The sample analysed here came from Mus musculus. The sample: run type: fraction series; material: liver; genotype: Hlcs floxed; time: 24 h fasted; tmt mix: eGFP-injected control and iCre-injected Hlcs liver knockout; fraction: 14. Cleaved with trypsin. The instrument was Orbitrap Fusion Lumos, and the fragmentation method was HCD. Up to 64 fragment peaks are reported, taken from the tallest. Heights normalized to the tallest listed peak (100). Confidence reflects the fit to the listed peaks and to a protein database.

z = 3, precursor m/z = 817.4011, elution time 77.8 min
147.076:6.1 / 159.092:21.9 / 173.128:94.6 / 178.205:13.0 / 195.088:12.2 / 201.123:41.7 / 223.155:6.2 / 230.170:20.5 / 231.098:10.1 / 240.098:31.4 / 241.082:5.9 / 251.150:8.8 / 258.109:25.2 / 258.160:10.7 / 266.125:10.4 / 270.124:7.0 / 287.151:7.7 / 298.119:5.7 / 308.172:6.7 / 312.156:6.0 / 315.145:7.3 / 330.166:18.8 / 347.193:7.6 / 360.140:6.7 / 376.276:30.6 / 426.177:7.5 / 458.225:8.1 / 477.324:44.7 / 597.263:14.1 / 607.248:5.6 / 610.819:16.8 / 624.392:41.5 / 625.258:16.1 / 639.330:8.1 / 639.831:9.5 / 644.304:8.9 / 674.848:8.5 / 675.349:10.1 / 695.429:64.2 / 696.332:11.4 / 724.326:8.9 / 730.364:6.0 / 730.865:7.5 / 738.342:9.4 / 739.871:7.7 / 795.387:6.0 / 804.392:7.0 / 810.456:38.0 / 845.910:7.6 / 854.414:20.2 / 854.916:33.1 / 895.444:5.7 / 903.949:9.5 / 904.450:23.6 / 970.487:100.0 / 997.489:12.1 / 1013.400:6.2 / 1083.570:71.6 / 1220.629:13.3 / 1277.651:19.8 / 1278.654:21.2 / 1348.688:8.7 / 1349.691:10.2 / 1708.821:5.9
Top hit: SLEQWVTEEAGHLC[Carbamidomethyl]DAFTK[TMT6plex] (99%)
Molecular formula: C105[13C]4H165N26[15N]O35S | Calculated mass: 2449.1787 Da | Error: +1.1 ppm | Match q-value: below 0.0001 | Protein match: Cytochrome P450 2D26 (Cyp2d26, Q8CIM7) | Location: 151-169 | Organism: Mus musculus | Residues the ladder does not order: S1-L2, T7-E9
Interpreted peaks:
376.276,y(1)
477.324,y(2)
624.392,y(3)
695.429,y(4)
810.456,y(5)
970.487,y(6)
1083.570,y(7)
1220.629,y(8)
610.819,y(8) 2+
1277.651,y(9)
639.330,y(9) 2+
1348.688,y(10)
674.848,y(10) 2+
854.414,y(13) 2+
903.949,y(14) 2+
201.123,b(2)
330.166,b(3)
458.225,b(4)
644.304,b(5)
730.364,y(11)-H2O 2+
895.444,y(14)-NH3 2+
312.156,b(3)-H2O
173.128,a(2)
195.088,internal GH
223.155,internal HL-CO
231.098,internal TE
240.098,internal EQ-H2O
251.150,internal HL
258.109,internal EQ
266.125,internal AGH
287.151,internal QW-CO
308.172,internal GHL
315.145,internal QW
360.140,internal TEE
159.092,imm(W)
230.170,cleaved tag
639.831,y(9) 2+ 13C
675.349,y(10) 2+ 13C
730.865,y(11)-H2O 2+ 13C
854.916,y(13) 2+ 13C
1278.654,y(9) 13C
1349.691,y(10) 13C